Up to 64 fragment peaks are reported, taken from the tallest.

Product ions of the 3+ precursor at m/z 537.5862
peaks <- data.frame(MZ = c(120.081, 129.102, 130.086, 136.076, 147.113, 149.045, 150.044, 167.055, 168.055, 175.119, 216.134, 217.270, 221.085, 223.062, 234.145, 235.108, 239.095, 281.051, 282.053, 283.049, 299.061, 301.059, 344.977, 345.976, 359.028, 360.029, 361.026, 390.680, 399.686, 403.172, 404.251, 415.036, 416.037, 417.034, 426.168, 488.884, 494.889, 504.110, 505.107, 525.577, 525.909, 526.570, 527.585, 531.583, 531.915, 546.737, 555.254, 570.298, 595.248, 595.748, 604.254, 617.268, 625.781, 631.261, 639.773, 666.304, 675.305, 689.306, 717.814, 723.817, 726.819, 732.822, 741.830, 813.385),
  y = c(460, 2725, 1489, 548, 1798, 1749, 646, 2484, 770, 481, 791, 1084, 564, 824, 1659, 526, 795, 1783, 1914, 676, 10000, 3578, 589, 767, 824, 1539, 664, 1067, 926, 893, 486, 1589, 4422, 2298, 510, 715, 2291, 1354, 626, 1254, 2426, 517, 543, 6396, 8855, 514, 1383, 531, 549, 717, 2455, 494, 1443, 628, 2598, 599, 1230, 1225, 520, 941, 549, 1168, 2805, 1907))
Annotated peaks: y1 = 147.11, y2 = 234.15, y4 = 404.25, b5 = 570.30, b7^2+ = 426.17, b9^2+ = 546.74, b10^2+ = 604.25, b11^2+ = 639.77, b12^2+ = 689.31, b13^2+ = 732.82, y1-18 = 129.10, y1-17 = 130.09, y2-18 = 216.13, b10-18^2+ = 595.25, b11-17^2+ = 631.26, b13-18^2+ = 723.82, prec-18^3+ = 531.58, prec-17^3+ = 531.92, b10-18^2+ 13C = 595.75
Peptide matches:
1) GERLNQDQLDAVSK and a calcium ion in place of two protons (+37.947 Da), position not fixed by the fragments (90%)
Precursor neutral mass: 1609.737 Da

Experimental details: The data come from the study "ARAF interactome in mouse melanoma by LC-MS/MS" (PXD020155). Sample origin: Mus musculus. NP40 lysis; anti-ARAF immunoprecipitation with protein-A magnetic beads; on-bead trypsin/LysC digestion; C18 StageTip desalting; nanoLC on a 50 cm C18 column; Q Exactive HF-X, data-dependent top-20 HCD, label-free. Sample details: strain: NRAS-mutated mouse melanoma cells; material: cultured melanoma cells; medium: HAM F-12 with 10% fetal bovine serum; extract: anti-ARAF immunoprecipitation, on-bead tryptic digest. The peptides come from proteins digested with trypsin. Instrument and fragmentation method: Q Exactive HF-X, HCD.